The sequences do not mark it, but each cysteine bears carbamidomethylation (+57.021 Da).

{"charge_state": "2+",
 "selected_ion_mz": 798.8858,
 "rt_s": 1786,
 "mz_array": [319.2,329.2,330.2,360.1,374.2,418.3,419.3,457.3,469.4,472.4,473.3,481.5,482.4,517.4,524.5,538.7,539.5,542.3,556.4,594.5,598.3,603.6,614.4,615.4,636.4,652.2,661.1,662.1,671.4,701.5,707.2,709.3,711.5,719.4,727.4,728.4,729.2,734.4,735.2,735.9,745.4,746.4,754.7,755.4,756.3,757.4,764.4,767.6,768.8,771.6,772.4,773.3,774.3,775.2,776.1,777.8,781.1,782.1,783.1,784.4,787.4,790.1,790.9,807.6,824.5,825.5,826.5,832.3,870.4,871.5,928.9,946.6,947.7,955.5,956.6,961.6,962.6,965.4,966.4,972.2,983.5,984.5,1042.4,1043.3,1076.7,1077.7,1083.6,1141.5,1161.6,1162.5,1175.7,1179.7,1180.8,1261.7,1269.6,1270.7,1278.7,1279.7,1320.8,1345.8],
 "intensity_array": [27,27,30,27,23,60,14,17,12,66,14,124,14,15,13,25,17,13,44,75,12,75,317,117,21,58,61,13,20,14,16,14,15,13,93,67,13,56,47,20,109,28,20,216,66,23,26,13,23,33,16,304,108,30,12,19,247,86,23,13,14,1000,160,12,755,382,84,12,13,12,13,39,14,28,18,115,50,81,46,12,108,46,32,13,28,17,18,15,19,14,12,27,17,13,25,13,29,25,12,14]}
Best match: EFDEDHPLPVVGSR [secure, 99%]
Elemental formula: C70H105N19O24; Theoretical neutral mass: 1595.7580 Da; Matched intensity: 67%; Bonds covered: 8 of 13; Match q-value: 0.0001; Protein match: Large ribosomal subunit protein uL15/eL18 domain-containing protein (Tb05.6E7.1030, Q57U68); Taxon: Trypanosoma brucei; Precursor neutral mass: 1595.757 Da; Order not shown by the fragments: F2-E4, P9-V10, G12-R14
Annotated peaks: 319.2 -> y3 | 418.3 -> y4 | 614.4 -> y6 | 727.4 -> y7 | 824.5 -> y8 | 961.6 -> y9 | 481.5 -> y9++ | 1076.7 -> y10 | 734.4 -> y13++ | 636.4 -> b5 | 773.3 -> b6 | 983.5 -> b8 | 1179.7 -> b10 | 1278.7 -> b11 | 374.2 -> b3-H2O | 755.4 -> b6-H2O | 965.4 -> b8-H2O | 745.4 -> a6 | 955.5 -> a8 | 790.1 -> prec-H2O++ | 419.3 -> y4 13C | 615.4 -> y6 13C | 756.3 -> b6-H2O 13C | 774.3 -> b6 13C | 825.5 -> y8 13C | 962.6 -> y9 13C | 984.5 -> b8 13C | 1077.7 -> y10 13C | 1180.8 -> b10 13C | 1279.7 -> b11 13C

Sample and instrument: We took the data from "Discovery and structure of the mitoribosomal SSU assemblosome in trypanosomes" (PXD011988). The sample analysed here came from Trypanosoma brucei brucei TREU927. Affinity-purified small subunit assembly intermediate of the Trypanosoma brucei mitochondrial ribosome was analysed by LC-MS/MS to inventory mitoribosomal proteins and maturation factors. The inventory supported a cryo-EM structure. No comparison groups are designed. Recorded for this sample: strain: TREU927; material: affinity-purified mitoribosomal small subunit assembly intermediate. The peptides come from proteins digested with trypsin. The measurements were made on LTQ Orbitrap Elite. Low-resolution MS/MS; allow 0.5 m/z on fragment masses.